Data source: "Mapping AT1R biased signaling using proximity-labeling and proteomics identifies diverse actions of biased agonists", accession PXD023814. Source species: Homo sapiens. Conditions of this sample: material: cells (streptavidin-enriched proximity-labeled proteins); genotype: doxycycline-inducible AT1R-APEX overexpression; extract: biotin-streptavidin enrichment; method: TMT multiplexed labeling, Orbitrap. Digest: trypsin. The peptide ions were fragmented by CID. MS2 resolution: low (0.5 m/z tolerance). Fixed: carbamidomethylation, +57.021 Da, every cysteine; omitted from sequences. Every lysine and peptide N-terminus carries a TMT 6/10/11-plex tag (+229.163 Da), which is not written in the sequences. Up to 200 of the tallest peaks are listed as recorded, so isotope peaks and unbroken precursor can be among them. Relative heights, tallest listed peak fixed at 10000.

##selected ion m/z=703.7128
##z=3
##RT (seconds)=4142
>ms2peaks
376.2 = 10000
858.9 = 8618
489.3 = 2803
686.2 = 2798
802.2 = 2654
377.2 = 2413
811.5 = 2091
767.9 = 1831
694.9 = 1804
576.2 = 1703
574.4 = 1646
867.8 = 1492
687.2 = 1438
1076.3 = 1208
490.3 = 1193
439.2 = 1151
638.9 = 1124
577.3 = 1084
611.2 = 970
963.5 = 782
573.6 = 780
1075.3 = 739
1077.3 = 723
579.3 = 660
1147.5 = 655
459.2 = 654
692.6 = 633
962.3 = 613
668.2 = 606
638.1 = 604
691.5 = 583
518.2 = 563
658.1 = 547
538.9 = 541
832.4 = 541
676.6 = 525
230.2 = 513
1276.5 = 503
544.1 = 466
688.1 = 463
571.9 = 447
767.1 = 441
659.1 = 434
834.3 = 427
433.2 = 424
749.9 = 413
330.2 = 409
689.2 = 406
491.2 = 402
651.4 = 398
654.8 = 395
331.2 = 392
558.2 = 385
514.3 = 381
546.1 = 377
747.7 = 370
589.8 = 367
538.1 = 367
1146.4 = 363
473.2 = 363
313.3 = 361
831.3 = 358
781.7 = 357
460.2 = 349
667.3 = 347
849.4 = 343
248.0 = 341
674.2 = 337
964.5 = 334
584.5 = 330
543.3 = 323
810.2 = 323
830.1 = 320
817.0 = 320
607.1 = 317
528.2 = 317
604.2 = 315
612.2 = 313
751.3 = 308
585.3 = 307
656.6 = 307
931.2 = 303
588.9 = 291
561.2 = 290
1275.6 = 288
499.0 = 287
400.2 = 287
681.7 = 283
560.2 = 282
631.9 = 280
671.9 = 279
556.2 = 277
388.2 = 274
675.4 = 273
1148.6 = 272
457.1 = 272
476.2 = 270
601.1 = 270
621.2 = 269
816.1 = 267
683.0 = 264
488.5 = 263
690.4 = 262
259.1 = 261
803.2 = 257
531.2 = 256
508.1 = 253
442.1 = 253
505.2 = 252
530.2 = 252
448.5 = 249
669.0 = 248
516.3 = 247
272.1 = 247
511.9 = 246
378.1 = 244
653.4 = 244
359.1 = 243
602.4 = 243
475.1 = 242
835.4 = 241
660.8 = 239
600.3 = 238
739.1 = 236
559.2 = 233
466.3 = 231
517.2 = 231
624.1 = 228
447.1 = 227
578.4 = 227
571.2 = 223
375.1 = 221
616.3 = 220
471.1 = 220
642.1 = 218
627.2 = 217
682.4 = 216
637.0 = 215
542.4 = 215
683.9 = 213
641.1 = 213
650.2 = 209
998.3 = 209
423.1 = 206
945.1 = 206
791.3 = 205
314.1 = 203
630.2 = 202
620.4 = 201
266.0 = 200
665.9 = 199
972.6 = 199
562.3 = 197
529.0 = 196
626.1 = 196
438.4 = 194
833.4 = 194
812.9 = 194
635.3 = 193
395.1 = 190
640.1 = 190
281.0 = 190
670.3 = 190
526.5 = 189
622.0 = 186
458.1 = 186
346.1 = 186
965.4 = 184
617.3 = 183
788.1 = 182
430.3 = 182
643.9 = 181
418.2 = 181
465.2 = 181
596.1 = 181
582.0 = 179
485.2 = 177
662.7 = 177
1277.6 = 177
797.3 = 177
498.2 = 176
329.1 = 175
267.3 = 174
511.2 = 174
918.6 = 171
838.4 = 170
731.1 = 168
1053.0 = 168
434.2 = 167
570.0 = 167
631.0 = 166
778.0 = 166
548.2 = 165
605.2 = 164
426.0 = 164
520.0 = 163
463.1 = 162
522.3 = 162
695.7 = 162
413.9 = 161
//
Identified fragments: 376.2 (y1 +K); 489.3 (y2 +L); 576.2 (y3 +S); 963.5 (y6 +EEE); 1147.5 (y8 +IA); 574.4 (y8++); 831.3 (b5); 962.3 (b6 +M); 1146.4 (b8 +IA); 1275.6 (b9 +E); 858.9 (b13-H2O++); 377.2 (y1 isotope); 490.3 (y2 isotope); 964.5 (y6 isotope); 1148.6 (y8 isotope)
Possible sequences: {"ELLDMMIAEEESLK": 0.99}
Mods: only the fixed ones
Precursor mass error: +0.7 ppm
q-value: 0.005